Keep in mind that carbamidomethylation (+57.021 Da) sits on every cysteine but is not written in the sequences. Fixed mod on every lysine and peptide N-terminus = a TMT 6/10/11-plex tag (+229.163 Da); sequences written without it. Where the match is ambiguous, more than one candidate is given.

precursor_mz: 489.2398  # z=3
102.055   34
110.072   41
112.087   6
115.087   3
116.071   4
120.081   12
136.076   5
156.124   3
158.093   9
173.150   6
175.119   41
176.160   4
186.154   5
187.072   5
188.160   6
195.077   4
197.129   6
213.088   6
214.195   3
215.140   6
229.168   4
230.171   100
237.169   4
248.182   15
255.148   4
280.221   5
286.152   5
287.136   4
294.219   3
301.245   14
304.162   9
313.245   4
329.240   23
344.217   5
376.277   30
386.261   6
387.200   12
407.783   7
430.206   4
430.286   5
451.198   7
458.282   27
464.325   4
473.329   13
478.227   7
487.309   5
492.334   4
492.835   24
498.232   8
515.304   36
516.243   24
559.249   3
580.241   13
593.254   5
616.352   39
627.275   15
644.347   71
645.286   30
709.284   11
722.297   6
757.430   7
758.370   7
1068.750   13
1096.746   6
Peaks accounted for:
m/z 175.119: y1
m/z 304.162: y2
m/z 451.198: y3
m/z 580.241: y4
m/z 709.284: y5
m/z 329.240: b1
m/z 458.282: b2
m/z 515.304: b3
m/z 644.347: b4
m/z 757.430: b5
m/z 158.093: y1-NH3
m/z 286.152: y2-H2O
m/z 287.136: y2-NH3
m/z 387.200: y3-CH4SO
m/z 516.243: y4-CH4SO
m/z 645.286: y5-CH4SO
m/z 758.370: y6-CH4SO
m/z 301.245: a1
m/z 430.286: a2
m/z 487.309: a3
m/z 616.352: a4
m/z 102.055: imm E
m/z 112.087: imm R-NH3
m/z 230.171: intact tag
Leading candidate: VEGELEEM(+15.99)ER [0.99]
PTMs: oxidation on M8
Molecular formula: C57[13C]4H101N14[15N]O24S
Precursor mass error: +0.4 ppm
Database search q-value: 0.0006
Stretches of unproven order: none

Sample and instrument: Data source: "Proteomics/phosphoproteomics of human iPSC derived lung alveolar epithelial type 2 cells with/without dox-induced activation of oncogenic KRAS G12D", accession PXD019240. Species: Homo sapiens. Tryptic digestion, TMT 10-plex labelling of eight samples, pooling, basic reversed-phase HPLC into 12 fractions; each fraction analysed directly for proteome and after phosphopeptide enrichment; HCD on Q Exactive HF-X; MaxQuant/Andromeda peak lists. Sample conditions: strain: iPSC line with NKX2-1 GFP and SFTPC tdTomato reporters; material: iPSC-derived alveolar epithelial type 2 cells; genotype: doxycycline-inducible KRAS G12D in AAVS1; extract: whole proteome; tmt mix: doxycycline vs vehicle. The protease used was trypsin. The instrument used was Q Exactive HF-X. These are deconvoluted peaks, so an ion of higher charge, the precursor included, can appear at its 1+ m/z.